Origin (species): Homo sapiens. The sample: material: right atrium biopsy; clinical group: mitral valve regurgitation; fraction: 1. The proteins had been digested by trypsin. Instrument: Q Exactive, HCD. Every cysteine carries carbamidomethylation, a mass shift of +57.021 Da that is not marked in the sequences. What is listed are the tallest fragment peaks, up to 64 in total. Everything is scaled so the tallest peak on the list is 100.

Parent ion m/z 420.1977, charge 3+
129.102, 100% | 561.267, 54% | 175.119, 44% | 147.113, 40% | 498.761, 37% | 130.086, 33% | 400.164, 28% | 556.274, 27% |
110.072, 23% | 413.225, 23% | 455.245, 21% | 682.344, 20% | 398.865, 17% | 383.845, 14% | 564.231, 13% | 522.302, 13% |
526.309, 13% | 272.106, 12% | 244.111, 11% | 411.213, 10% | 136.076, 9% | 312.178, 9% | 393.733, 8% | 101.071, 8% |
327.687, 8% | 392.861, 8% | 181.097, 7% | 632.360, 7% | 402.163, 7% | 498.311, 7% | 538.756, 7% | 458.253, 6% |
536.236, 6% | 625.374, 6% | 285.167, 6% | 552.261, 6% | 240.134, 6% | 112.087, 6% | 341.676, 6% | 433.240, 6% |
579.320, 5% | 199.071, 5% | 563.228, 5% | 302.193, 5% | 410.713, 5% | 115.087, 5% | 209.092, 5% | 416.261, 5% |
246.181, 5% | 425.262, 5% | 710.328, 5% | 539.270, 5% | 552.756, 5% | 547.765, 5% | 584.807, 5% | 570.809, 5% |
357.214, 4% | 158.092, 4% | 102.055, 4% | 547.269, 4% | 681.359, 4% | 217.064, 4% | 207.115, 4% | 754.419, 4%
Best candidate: M(+15.99)DSARPCLHR (99%)
Mods: oxidation on M1; Molecular formula: C49H83N19O16S2; Theoretical neutral mass: 1257.5707 Da; Error: +0.5 ppm; Share of listed intensity explained: 30%; Backbone bonds with an ion: 7 of 9; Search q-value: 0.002
Explained peaks:
129.102, 100% <none> | 561.267, 54% <none> | 175.119, 44% <y_1> | 147.113, 40% <none> | 498.761, 37% <y_8 2+> | 130.086, 33% <none> | 400.164, 28% <none> | 556.274, 27% <y_9 2+> |
110.072, 23% <H immonium> | 413.225, 23% <none> | 455.245, 21% <y_7 2+> | 682.344, 20% <y_5> | 398.865, 17% <p-CH4SO 3+> | 383.845, 14% <none> | 564.231, 13% <none> | 522.302, 13% <none> |
526.309, 13% <none> | 272.106, 12% <none> | 244.111, 11% <none> | 411.213, 10% <y_6-NH3 2+> | 136.076, 9% <none> | 312.178, 9% <y_2> | 393.733, 8% <none> | 101.071, 8% <none> |
327.687, 8% <none> | 392.861, 8% <none> | 181.097, 7% <none> | 632.360, 7% <none> | 402.163, 7% <none> | 498.311, 7% <none> | 538.756, 7% <none> | 458.253, 6% <none> |
536.236, 6% <none> | 625.374, 6% <none> | 285.167, 6% <none> | 552.261, 6% <none> | 240.134, 6% <none> | 112.087, 6% <R-NH3 immonium> | 341.676, 6% <y_5 2+> | 433.240, 6% <none> |
579.320, 5% <none> | 199.071, 5% <b_2-CH4SO> | 563.228, 5% <none> | 302.193, 5% <none> | 410.713, 5% <none> | 115.087, 5% <none> | 209.092, 5% <none> | 416.261, 5% <none> |
246.181, 5% <none> | 425.262, 5% <y_3> | 710.328, 5% <none> | 539.270, 5% <none> | 552.756, 5% <none> | 547.765, 5% <y_9-NH3 2+> | 584.807, 5% <none> | 570.809, 5% <none> |
357.214, 4% <none> | 158.092, 4% <y_1-NH3> | 102.055, 4% <none> | 547.269, 4% <y_9-H2O 2+> | 681.359, 4% <none> | 217.064, 4% <none> | 207.115, 4% <none> | 754.419, 4% <none>